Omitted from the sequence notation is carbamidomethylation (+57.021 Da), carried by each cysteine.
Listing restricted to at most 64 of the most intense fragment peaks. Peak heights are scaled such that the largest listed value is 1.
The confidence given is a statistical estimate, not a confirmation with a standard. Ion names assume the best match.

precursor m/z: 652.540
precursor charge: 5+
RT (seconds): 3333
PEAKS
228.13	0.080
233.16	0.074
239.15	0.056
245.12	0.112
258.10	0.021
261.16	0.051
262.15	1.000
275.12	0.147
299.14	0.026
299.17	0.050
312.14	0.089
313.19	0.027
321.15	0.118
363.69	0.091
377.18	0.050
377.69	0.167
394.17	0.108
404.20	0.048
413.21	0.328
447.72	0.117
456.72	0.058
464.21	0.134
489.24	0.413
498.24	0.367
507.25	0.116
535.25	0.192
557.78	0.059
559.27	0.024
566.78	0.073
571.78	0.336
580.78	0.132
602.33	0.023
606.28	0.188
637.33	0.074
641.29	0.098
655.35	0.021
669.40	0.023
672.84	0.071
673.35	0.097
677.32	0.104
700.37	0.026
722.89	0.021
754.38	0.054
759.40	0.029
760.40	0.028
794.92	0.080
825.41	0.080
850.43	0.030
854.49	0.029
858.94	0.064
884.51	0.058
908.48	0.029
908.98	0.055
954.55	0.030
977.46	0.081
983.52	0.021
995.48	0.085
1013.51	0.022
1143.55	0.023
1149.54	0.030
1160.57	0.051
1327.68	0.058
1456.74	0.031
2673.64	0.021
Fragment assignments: 262.15 [y2 +SR]; 377.18 [y3 +D]; 464.21 [y4 +S]; 535.25 [y5 +A]; 606.28 [y6 +A]; 677.32 [y7 +A]; 1149.54 [y12]; 759.40 [y15²⁺ +IVR]; 794.92 [y16²⁺ +A]; 858.94 [y17²⁺ +Q]; 908.48 [y18²⁺ +V]; 700.37 [y21³⁺ +IAV]; 275.12 [b2 +HH]; 641.29 [b5 +HTQ]; 321.15 [b5²⁺]; 754.38 [b6 +I]; 377.69 [b6²⁺]; 825.41 [b7 +A]; 413.21 [b7²⁺]; 456.72 [b8²⁺ +S]; 507.25 [b9²⁺ +T]; 1160.57 [b10 +F]; 580.78 [b10²⁺]; 637.33 [b11²⁺ +I]; 672.84 [b12²⁺ +A]; 245.12 [y2-NH3]; 850.43 [y17-NH3²⁺]; 394.17 [b3-H2O]; 312.14 [b5-H2O²⁺]; 404.20 [b7-H2O²⁺]; 447.72 [b8-H2O²⁺]; 995.48 [b9-H2O]; 498.24 [b9-H2O²⁺]; 1143.55 [b10-NH3]; 571.78 [b10-H2O²⁺]; 228.13 [internal VQ]; 233.16 [internal FI-CO]; 261.16 [internal FI]; 299.17 [internal VQA]; 313.19 [internal QIA]; 673.35 [b12²⁺ isotope]; 908.98 [y18²⁺ isotope]
Match: HHHTQIASTFIAVVQAIVRTAGGWAAASDSR (90%)
PTMs: none
Calculated monoisotopic mass: 3257.6806 Da
Explained intensity: 81%
Cleavages seen: 20 of 30
Neutral mass: 3257.664 Da
Order not fixed by the main ion series: H3-Q5, I17-R19, T20-W24, S30-R31

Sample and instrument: Sample species: Homo sapiens. The protein sample was treated with trypsin for digestion. Fragmentation = HCD.